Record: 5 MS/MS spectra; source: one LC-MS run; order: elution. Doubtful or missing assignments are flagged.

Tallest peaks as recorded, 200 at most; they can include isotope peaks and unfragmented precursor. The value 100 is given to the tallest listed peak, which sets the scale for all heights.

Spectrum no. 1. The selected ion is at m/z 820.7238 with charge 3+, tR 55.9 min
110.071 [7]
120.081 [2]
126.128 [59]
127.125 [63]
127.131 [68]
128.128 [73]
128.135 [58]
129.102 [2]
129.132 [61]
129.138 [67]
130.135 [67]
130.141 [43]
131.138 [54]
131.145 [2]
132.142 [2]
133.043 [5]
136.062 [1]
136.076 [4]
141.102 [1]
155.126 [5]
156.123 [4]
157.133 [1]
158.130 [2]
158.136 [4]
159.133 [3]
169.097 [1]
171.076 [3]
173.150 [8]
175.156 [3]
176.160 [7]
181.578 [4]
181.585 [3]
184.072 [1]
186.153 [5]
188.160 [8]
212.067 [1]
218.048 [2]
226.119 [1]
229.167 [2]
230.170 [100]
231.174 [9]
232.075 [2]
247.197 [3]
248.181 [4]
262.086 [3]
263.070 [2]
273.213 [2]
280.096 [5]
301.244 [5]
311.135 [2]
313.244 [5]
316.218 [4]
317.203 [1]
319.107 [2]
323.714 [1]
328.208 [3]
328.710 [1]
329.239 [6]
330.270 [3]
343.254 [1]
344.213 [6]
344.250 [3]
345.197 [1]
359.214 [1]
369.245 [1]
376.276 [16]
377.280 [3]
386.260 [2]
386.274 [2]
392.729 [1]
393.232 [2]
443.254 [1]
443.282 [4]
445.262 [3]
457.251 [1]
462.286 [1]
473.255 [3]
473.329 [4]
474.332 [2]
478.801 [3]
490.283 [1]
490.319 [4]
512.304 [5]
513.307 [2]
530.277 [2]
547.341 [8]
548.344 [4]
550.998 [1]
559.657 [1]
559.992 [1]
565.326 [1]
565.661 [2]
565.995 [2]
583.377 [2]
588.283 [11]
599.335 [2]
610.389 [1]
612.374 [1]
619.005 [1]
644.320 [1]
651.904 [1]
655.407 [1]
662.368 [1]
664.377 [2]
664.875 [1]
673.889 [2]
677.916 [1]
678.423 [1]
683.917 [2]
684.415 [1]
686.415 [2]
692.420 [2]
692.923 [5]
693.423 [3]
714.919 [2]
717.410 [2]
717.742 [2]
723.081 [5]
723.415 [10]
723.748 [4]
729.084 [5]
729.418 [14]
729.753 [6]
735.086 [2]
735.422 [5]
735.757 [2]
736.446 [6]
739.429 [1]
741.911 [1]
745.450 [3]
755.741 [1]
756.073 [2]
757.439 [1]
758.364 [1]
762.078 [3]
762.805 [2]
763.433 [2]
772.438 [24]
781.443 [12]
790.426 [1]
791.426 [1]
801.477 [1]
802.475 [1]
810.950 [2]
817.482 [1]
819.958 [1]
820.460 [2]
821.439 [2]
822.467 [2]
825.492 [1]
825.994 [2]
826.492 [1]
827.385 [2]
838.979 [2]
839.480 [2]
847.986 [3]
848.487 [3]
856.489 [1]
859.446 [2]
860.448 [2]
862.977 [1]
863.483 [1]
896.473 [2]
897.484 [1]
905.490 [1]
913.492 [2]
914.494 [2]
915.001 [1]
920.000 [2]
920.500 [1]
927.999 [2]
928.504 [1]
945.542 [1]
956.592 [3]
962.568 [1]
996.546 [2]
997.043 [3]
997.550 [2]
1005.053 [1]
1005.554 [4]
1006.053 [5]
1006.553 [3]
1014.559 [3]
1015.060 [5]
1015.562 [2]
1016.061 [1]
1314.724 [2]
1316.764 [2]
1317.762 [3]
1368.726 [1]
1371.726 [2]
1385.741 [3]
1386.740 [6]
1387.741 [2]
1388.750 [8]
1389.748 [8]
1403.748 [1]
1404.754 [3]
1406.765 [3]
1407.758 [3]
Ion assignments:
y1 376.276
y2 490.319
y3 547.341
y4 662.368
y5 790.426
b1 329.239
b2 443.282
y6-H3PO4 859.446
b3-H3PO4 512.304
b5-H3PO4 739.429
a1 301.244
intact tag 230.170
reporter ion 126.128
reporter ion 127.125
reporter ion 127.131
reporter ion 128.128
reporter ion 128.135
reporter ion 129.132
reporter ion 129.138
reporter ion 130.135
reporter ion 130.141
reporter ion 131.138
reporter ion 131.145
reporter ion isotope 132.142
intact tag isotope 231.174
y1 isotope 377.280
b3-H3PO4 isotope 513.307
y3 isotope 548.344
y6-H3PO4 isotope 860.448
Leading candidate: [+229.1629]-VNS[+79.9663]VQT[+79.9663]QK[+229.1629]S[+79.9663]QDGNK[+229.1629] [moderate, 80%] / other [very weak, 20%]

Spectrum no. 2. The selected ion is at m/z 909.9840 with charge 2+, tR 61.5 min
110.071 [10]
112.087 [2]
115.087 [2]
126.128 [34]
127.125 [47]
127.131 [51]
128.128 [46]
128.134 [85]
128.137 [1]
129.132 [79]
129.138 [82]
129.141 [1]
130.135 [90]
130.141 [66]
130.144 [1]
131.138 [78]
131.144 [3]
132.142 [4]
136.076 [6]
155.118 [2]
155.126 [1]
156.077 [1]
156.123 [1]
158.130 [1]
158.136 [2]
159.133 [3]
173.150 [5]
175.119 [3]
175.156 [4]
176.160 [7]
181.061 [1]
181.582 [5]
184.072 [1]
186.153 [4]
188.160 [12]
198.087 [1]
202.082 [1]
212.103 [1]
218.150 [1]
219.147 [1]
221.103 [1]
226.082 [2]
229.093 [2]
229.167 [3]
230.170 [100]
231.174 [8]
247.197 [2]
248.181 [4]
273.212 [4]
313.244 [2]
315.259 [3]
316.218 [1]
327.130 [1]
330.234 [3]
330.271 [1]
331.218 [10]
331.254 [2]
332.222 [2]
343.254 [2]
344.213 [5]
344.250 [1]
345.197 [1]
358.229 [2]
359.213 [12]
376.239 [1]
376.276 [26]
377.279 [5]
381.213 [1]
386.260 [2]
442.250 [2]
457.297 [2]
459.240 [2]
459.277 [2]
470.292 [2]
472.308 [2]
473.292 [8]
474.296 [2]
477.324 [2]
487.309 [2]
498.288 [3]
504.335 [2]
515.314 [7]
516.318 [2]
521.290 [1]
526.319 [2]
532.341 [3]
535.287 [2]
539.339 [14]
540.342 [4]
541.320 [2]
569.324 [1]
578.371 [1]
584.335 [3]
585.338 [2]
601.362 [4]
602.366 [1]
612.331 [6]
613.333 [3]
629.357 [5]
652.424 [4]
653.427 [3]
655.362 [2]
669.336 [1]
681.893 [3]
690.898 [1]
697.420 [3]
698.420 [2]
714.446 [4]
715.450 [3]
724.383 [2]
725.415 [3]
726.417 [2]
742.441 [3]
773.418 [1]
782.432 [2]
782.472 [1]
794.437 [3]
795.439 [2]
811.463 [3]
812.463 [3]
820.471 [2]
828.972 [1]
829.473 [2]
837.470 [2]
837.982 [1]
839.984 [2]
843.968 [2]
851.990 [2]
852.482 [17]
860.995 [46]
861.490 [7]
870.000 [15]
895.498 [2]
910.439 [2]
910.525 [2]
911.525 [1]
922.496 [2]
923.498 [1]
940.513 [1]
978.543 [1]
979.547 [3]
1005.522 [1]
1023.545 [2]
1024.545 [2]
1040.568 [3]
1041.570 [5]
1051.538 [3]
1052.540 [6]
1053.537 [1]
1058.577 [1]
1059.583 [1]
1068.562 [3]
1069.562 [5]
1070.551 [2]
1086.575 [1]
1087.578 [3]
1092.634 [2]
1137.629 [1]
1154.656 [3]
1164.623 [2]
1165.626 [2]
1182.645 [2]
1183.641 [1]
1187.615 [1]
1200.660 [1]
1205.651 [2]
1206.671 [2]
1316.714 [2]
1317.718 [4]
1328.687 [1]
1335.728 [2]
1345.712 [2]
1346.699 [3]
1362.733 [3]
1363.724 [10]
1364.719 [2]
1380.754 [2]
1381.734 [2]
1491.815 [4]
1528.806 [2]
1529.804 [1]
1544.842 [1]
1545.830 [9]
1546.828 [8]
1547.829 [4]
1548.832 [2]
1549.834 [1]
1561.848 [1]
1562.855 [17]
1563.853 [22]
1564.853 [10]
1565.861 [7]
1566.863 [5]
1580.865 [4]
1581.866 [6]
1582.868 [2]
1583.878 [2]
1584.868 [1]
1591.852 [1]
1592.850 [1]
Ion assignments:
y1 376.276
y2 539.339
y3 652.424
b1 359.213
b2 515.314
b3 629.357
b4 742.441
y6-H3PO4 978.543
b2-NH3 498.288
b3-NH3 612.331
b4-NH3 725.415
b5-H3PO4 811.463
b7-H3PO4 1068.562
a1 331.218
a3 601.362
a4 714.446
immonium R-NH3 112.087
immonium Y 136.076
intact tag 230.170
reporter ion 126.128
reporter ion 127.125
reporter ion 127.131
reporter ion 128.128
reporter ion 128.134
reporter ion 128.137
reporter ion 129.132
reporter ion 129.138
reporter ion 129.141
reporter ion 130.135
reporter ion 130.141
reporter ion 130.144
reporter ion 131.138
reporter ion 131.144
reporter ion isotope 132.142
intact tag isotope 231.174
a1 isotope 332.222
y1 isotope 377.279
b2 isotope 516.318
y2 isotope 540.342
a3 isotope 602.366
b3-NH3 isotope 613.333
y3 isotope 653.427
a4 isotope 715.450
b4-NH3 isotope 726.417
b5-H3PO4 isotope 812.463
y6-H3PO4 isotope 979.547
b7-H3PO4 isotope 1069.562
Leading candidate: [+229.1629]-ERNLS[+79.9663]QEIYK[+229.1629] isolated at M+1 [moderate, 65%] / other [very weak, 35%]

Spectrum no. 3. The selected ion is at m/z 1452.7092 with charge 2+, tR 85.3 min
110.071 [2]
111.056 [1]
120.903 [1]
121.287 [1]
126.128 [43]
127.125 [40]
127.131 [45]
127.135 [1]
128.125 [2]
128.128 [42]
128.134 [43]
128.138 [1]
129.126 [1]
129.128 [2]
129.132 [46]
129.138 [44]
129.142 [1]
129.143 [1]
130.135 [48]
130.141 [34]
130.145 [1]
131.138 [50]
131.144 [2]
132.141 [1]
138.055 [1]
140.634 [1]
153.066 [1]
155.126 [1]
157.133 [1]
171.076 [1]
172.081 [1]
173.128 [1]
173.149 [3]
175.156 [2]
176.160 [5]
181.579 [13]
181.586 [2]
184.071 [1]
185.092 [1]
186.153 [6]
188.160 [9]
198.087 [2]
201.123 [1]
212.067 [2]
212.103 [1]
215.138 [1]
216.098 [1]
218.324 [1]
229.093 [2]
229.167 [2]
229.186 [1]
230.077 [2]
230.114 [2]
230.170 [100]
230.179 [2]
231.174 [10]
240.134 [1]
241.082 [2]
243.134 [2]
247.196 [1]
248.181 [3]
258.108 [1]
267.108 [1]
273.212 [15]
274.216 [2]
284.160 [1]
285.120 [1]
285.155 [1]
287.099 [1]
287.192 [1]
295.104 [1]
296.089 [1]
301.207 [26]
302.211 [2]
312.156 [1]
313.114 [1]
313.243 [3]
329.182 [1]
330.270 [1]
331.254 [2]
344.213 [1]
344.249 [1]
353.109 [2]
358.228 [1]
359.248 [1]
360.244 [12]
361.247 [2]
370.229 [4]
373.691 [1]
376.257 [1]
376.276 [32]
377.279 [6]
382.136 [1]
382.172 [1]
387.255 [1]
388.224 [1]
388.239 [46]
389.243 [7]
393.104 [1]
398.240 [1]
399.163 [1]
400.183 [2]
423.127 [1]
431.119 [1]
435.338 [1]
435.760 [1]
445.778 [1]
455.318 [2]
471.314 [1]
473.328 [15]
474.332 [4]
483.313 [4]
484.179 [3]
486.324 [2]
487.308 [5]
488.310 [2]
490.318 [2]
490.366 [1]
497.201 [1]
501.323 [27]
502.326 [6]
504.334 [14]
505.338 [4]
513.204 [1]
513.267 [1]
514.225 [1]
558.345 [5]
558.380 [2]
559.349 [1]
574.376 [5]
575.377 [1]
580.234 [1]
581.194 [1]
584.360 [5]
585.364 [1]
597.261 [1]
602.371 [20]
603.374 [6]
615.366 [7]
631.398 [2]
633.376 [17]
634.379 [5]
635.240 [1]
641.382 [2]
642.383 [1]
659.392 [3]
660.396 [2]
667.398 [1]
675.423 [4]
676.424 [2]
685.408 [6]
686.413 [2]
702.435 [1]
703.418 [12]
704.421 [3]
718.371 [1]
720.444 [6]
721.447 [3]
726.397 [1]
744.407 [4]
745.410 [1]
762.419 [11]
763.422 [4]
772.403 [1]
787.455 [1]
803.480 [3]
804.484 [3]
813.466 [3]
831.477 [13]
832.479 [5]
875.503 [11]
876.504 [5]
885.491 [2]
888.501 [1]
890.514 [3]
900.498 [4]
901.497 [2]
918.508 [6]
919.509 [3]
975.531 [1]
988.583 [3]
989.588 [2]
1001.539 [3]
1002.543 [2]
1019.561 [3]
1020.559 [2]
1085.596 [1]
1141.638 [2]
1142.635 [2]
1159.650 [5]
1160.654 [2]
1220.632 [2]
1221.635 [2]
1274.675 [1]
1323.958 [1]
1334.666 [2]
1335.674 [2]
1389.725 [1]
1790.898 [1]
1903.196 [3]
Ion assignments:
y1 376.276
y2 504.334
y3 633.376
y4 762.419
y5 875.503
y6 988.583
y8 1159.650
y9 1274.675
b1 301.207
b2 388.239
b3 501.323
b4 602.371
b5 703.418
b6 831.477
b7 918.508
b8 1019.561
b10 1220.632
b11 1334.666
y1-NH3 359.248
y2-H2O 486.324
y2-NH3 487.308
y3-H2O 615.366
y4-H2O 744.407
y7-NH3 1085.596
y8-H2O 1141.638
b2-H2O 370.229
b3-H2O 483.313
b4-H2O 584.360
b5-H2O 685.408
b6-H2O 813.466
b7-H2O 900.498
b8-H2O 1001.539
a1 273.212
a2 360.244
a3 473.328
a4 574.376
a5 675.423
a6 803.480
a7 890.514
internal SL-CO 173.128
internal QS-H2O 198.087
internal SL 201.123
internal TQ-H2O 212.103
internal LT 215.138
internal QS 216.098
internal NN 229.093
internal ND 230.077
internal TQ 230.114
internal LE 243.134
internal EQ 258.108
internal GNI 285.155
internal NDG 287.099
internal GNIL 398.240
internal DGNI 400.183
intact tag 230.170
reporter ion 126.128
reporter ion 127.125
reporter ion 127.131
reporter ion 127.135
reporter ion 128.125
reporter ion 128.128
reporter ion 128.134
reporter ion 128.138
reporter ion 129.126
reporter ion 129.128
reporter ion 129.132
reporter ion 129.138
reporter ion 129.142
reporter ion 129.143
reporter ion 130.135
reporter ion 130.141
reporter ion 130.145
reporter ion 131.138
reporter ion 131.144
reporter ion isotope 132.141
intact tag isotope 231.174
a1 isotope 274.216
b1 isotope 302.211
a2 isotope 361.247
y1 isotope 377.279
b2 isotope 389.243
a3 isotope 474.332
y2-NH3 isotope 488.310
b3 isotope 502.326
y2 isotope 505.338
a4 isotope 575.377
b4-H2O isotope 585.364
b4 isotope 603.374
y3 isotope 634.379
a5 isotope 676.424
b5-H2O isotope 686.413
b5 isotope 704.421
y4-H2O isotope 745.410
y4 isotope 763.422
a6 isotope 804.484
b6 isotope 832.479
y5 isotope 876.504
b7-H2O isotope 901.497
b7 isotope 919.509
y6 isotope 989.588
b8-H2O isotope 1002.543
b8 isotope 1020.559
y8-H2O isotope 1142.635
y8 isotope 1160.654
b10 isotope 1221.635
b11 isotope 1335.674
Leading candidate: [+229.1629]-ASLTTQSTSNNT[+79.9663]NDGNILEEQK[+229.1629] isolated at M+1 [strong, 95%]
Modified residues: a TMT 6/10/11-plex tag on the N-terminus, phosphorylation on T12 and a TMT 6/10/11-plex tag on K22 | Molecular formula: C110[13C]8H198N31[15N]2O49P | Theoretical neutral mass: 2902.3963 Da | Residues whose order the peaks leave open: S9-N10, T12-N13, G15-N16

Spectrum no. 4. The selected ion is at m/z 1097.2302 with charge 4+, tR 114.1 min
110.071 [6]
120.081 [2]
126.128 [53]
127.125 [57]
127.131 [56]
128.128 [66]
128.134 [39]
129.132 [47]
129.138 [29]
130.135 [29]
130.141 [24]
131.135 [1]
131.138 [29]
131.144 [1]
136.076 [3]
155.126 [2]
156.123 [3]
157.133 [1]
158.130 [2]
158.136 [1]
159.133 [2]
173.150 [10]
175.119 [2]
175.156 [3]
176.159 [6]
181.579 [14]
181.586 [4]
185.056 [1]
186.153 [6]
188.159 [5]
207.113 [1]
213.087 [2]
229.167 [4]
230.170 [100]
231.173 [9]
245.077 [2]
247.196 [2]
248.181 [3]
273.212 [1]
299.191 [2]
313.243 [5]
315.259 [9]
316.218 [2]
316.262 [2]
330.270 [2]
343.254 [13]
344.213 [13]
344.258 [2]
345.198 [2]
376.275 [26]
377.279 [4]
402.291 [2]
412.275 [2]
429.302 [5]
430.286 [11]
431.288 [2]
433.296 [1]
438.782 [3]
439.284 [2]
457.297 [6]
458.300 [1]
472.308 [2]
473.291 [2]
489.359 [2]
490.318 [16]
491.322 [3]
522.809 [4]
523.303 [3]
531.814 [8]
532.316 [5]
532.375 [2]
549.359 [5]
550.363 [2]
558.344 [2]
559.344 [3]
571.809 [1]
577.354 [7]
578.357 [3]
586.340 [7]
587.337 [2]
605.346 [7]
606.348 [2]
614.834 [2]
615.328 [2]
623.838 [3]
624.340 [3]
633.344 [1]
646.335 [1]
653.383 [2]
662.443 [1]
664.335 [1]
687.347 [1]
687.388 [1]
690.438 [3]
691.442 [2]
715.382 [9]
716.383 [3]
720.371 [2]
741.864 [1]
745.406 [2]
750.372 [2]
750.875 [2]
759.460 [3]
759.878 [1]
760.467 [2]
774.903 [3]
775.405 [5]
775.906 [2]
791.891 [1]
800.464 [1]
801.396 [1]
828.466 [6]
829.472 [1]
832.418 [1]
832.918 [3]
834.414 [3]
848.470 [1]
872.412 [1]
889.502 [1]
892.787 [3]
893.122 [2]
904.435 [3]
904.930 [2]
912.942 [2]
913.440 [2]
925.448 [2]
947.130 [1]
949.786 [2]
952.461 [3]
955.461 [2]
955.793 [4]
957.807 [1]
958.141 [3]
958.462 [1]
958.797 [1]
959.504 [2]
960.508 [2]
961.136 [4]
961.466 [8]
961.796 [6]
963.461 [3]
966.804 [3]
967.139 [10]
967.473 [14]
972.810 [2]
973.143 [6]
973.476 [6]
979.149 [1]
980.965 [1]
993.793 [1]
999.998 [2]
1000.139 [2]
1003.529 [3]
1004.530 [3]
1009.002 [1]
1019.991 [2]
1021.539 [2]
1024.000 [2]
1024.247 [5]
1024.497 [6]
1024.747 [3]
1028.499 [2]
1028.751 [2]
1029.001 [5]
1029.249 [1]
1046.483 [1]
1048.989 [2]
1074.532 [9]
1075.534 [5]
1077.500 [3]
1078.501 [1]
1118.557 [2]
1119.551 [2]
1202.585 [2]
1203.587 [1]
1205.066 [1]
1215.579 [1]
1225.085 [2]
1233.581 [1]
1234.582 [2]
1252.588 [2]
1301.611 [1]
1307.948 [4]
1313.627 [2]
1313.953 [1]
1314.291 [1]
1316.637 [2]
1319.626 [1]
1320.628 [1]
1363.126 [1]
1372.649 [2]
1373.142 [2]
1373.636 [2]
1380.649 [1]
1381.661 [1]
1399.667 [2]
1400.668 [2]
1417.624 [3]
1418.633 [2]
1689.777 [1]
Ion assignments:
y1 376.275
y2 490.318
y3 605.346
y4 720.371
y5 834.414
y6 963.461
y7 1077.500
y9++ 774.903
y10++ 832.418
b1 343.254
b2 430.286
b3 577.354
b4 690.438
y2-H2O 472.308
y2-NH3 473.291
y3-H2O 587.337
b2-H2O 412.275
b3-H2O 559.344
b5-H3PO4 759.460
b7-H3PO4 1003.529
b8-H3PO4 1118.557
b9-H3PO4 1233.581
a1 315.259
a2 402.291
a3 549.359
a4 662.443
immonium F 120.081
intact tag 230.170
reporter ion 126.128
reporter ion 127.125
reporter ion 127.131
reporter ion 128.128
reporter ion 128.134
reporter ion 129.132
reporter ion 129.138
reporter ion 130.135
reporter ion 130.141
reporter ion 131.135
reporter ion 131.138
reporter ion 131.144
intact tag isotope 231.173
a1 isotope 316.262
b1 isotope 344.258
y1 isotope 377.279
b2 isotope 431.288
y2 isotope 491.322
a3 isotope 550.363
b3 isotope 578.357
y3 isotope 606.348
b4 isotope 691.442
b5-H3PO4 isotope 760.467
y9++ isotope 775.405
y9++ 2nd isotope 775.906
y10++ isotope 832.918
b7-H3PO4 isotope 1004.530
y7 isotope 1078.501
b8-H3PO4 isotope 1119.551
Leading candidate: [+229.1629]-LSFLS[+79.9663]EDDDS[+79.9663]DINK[+229.1629]NES[+79.9663]DDNK[+229.1629]NENDDNK[+229.1629] [strong, 95%]
Modified residues: a TMT 6/10/11-plex tag on the N-terminus, phosphorylation on S5, phosphorylation on S10, a TMT 6/10/11-plex tag on K14, phosphorylation on S17, a TMT 6/10/11-plex tag on K21 and a TMT 6/10/11-plex tag on K28 | Molecular formula: C160[13C]16H280N41[15N]4O78P3 | Theoretical neutral mass: 4384.8958 Da | Mass error: -0.9 ppm | Residues whose order the peaks leave open: S5-D18, N20-K21

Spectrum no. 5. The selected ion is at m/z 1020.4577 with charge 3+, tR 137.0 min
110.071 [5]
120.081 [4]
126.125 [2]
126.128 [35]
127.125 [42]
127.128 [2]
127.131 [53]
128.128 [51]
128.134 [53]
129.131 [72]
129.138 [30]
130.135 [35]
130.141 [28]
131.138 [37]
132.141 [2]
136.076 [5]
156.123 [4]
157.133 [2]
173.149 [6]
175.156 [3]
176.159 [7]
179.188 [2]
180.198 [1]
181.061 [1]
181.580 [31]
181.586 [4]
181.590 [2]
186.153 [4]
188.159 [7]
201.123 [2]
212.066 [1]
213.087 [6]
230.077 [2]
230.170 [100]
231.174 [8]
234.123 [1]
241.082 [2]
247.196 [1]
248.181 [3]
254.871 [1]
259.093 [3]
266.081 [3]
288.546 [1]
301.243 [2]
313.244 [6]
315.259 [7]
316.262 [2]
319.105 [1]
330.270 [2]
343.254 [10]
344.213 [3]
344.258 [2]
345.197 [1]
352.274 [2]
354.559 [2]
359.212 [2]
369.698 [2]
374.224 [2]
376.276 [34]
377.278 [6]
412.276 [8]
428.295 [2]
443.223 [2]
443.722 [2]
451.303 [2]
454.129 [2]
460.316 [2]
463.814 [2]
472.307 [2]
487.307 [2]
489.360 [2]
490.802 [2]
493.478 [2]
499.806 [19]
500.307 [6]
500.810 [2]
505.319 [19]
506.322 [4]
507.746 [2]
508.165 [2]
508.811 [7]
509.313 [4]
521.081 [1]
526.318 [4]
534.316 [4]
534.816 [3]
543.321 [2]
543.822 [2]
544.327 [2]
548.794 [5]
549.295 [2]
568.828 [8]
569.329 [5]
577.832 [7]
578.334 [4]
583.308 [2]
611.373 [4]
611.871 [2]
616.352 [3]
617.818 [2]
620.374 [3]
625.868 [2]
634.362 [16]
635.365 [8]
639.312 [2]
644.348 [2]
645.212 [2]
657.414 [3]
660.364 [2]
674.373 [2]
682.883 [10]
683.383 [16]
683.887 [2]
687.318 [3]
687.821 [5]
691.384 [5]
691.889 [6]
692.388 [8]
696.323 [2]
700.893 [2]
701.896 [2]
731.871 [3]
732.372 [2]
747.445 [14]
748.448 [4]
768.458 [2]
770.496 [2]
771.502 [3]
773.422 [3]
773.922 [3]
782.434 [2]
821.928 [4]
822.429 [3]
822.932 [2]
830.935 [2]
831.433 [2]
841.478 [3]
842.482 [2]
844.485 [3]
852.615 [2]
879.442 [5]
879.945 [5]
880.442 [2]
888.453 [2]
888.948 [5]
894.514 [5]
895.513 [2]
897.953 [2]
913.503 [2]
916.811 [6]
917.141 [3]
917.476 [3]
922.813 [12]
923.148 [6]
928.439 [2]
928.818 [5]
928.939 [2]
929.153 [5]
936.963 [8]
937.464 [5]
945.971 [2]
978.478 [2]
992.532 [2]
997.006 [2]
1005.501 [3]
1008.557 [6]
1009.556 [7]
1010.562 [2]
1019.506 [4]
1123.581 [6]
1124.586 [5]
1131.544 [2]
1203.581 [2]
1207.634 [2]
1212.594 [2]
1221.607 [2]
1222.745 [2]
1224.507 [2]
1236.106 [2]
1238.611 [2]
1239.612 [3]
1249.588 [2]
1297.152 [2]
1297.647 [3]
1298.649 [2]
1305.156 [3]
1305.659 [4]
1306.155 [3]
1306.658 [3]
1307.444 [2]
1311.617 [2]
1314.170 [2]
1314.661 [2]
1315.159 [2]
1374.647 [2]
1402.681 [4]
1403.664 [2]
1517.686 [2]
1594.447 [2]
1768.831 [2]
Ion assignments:
y1 376.276
y2 505.319
y3 634.362
y4 747.445
y4++ 374.224
y5 894.514
y6 1008.557
y7 1123.581
y8 1238.611
b1 343.254
b5++ 548.794
y2-H2O 487.307
y3-H2O 616.352
b2-H3PO4 412.276
b3-H3PO4 526.318
b5-H3PO4++ 499.806
b6-H3PO4++ 583.308
a1 315.259
internal YDDN 508.165
internal S[+79.9663]NK[+229.1629] 639.312
immonium F 120.081
immonium Y 136.076
intact tag 230.170
reporter ion 126.125
reporter ion 126.128
reporter ion 127.125
reporter ion 127.128
reporter ion 127.131
reporter ion 128.128
reporter ion 128.134
reporter ion 129.131
reporter ion 129.138
reporter ion 130.135
reporter ion 130.141
reporter ion 131.138
reporter ion isotope 132.141
intact tag isotope 231.174
a1 isotope 316.262
b1 isotope 344.258
y1 isotope 377.278
b5-H3PO4++ isotope 500.307
b5-H3PO4++ 2nd isotope 500.810
y2 isotope 506.322
b5++ isotope 549.295
y3 isotope 635.365
y4 isotope 748.448
y5 isotope 895.513
y6 isotope 1009.556
y6 2nd isotope 1010.562
y7 isotope 1124.586
y8 isotope 1239.612
Leading candidate: [+229.1629]-IS[+79.9663]NK[+229.1629]DS[+79.9663]S[+79.9663]LDYDDNFLEEK[+229.1629] [weak, 50%] / [+229.1629]-IS[+79.9663]NK[+229.1629]DS[+79.9663]SLDY[+79.9663]DDNFLEEK[+229.1629] [very weak, 25%] / [+229.1629]-IS[+79.9663]NK[+229.1629]DSS[+79.9663]LDY[+79.9663]DDNFLEEK[+229.1629] [very weak, 20%]
The doubt is over which residue is modified.

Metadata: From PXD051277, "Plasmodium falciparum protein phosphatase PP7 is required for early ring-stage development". In terms of species, the sample is from Plasmodium falciparum 3D7. The sample: strain: 3D7 DiCre PP7-HA:loxP; material: schizonts (saponin-lysed parasite pellet); medium: RPMI 1640 with Albumax II in human erythrocytes; extract: SMOAC phosphopeptide enrichment, basic reversed-phase fractionation; tmt channels: vehicle (DMSO) vs rapamycin-induced PP7 disruption, 5 each; fraction: fraction 4. Digestion enzyme: trypsin. Data were collected with HCD fragmentation on Orbitrap Eclipse.